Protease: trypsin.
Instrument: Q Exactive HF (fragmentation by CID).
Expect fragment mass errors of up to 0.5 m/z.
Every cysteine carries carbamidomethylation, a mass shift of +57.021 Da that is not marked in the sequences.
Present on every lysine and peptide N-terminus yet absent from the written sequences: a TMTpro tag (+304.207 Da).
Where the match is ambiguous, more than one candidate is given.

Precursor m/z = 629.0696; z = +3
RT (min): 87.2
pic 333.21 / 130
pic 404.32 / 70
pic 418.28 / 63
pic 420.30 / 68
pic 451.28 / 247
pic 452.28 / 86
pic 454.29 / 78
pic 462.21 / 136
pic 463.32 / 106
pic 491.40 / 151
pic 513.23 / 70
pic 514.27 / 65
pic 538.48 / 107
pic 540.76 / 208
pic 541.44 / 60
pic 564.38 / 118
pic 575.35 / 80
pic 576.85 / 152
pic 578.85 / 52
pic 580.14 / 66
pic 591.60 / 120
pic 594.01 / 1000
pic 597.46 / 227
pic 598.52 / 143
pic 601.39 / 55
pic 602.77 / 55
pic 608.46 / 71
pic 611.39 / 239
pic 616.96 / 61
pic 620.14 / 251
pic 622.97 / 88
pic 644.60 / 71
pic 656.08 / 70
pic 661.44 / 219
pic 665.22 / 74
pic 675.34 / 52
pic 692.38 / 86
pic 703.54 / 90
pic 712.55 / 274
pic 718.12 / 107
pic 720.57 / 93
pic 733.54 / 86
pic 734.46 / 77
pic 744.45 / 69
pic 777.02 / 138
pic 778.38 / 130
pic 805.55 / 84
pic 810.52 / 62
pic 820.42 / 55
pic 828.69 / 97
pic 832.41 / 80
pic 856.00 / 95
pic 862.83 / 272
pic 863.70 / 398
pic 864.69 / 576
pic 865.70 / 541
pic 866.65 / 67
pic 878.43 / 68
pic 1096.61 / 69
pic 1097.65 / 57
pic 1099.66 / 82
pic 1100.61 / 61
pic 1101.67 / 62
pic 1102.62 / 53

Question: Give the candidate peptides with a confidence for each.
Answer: DKEVIQLK
Posterior probability: 0.99

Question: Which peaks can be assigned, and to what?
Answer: y1 451.28, y2 564.38, y3 692.38, y4 805.55, y7^2 733.54, b1 420.30, b3^2 491.40, b4^2 540.76, b5^2 597.46, b6^2 661.44, b7^2 718.12, y1 isotope 452.28

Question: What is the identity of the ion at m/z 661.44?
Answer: Peak at m/z 661.44, assigned b6^2: the first 6 residues (DKEVIQ), charge 2+.

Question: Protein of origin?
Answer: Chromosome-associated kinesin KIF4A (KIF4A, O95239), residues 669 to 676 (other genes whose proteins hold it: 1).